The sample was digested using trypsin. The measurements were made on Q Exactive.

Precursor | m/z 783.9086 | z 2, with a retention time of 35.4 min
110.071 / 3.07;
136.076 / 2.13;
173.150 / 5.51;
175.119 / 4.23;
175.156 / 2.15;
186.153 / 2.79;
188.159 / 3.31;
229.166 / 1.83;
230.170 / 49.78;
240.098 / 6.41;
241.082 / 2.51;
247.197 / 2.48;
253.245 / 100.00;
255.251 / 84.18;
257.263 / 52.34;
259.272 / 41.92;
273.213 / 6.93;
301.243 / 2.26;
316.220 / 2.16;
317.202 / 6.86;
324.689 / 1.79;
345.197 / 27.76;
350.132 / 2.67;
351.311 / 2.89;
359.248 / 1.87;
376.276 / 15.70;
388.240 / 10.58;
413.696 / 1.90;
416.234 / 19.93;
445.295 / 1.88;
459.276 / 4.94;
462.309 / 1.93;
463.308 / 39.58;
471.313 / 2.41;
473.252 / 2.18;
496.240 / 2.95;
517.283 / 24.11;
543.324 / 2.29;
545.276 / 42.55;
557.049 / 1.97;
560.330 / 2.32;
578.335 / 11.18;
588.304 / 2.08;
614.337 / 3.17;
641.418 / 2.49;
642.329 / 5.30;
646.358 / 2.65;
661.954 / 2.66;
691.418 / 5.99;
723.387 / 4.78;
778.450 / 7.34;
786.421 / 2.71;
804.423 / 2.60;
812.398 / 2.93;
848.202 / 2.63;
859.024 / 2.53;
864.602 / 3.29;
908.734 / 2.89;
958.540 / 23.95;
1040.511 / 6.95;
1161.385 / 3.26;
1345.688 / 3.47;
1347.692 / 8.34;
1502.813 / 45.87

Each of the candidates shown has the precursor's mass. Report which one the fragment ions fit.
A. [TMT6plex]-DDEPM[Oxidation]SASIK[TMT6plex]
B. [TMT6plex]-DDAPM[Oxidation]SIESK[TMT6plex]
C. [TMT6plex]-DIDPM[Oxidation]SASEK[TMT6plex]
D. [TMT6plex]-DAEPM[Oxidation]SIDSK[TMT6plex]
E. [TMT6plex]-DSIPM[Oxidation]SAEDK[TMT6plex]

Candidate D. Compare the matched b and y ions: 2 for A, 3 for B, 2 for C, 9 for D and 2 for E.

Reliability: high, 99%
Fragment assignments: tag ion 230.170; a1 317.202; b1 345.197; y1-NH3 359.248; y1 376.276; a2 388.240; b2 416.234; y2-H2O 445.295; y2 463.308; a3 517.283; b3 545.276; y3 578.335; a4 614.337; b4 642.329; y4 691.418; y5 778.450; b6-CH4SO 812.398; y7-CH4SO 958.540; b8-CH4SO 1040.511